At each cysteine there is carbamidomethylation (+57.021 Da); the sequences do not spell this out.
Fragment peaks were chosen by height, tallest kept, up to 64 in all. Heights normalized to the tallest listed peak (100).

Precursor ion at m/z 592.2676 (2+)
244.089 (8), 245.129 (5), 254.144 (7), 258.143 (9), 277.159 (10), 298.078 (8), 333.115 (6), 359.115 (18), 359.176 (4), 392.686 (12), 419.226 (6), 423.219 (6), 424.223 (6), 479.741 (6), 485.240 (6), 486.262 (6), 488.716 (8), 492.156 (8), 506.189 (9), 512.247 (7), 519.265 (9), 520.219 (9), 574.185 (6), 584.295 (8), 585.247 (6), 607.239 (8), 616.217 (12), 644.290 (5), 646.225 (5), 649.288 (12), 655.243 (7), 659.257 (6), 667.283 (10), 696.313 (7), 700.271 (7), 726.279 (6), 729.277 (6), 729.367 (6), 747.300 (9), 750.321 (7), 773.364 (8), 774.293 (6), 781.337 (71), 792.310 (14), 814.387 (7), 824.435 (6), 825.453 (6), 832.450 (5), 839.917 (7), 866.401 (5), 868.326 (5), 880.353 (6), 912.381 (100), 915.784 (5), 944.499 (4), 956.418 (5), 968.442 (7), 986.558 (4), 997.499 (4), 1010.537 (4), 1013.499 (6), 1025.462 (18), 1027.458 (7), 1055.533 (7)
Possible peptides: {"ASLMNEDFEK": "99%"}
Modified residues: none; Chemical formula: C50H78N12O19S; Bond coverage: 5 of 9; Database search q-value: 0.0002; Taxon: Mus musculus; Neutral mass: 1182.521 Da; Residues the ladder does not order: A1-S2, E6-D7, F8-K10
Fragment ions:
423.219	y3
667.283	y5
781.337	y6
912.381	y7
1025.462	y8
258.143	y2-H2O
649.288	y5-H2O
359.176	LMN internal
506.189	NEDF internal

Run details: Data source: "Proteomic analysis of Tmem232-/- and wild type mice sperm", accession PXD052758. The biological source of the sample is Mus musculus. Recorded for this sample: material: sperm from caudal epididymis; time: 8 weeks old; multiplexed genotypes: Tmem232 knockout and wild type. Proteins were proteolysed with trypsin. Spectrometer: timsTOF Pro. Charge deconvolution was applied to those fragments whose charge was readable.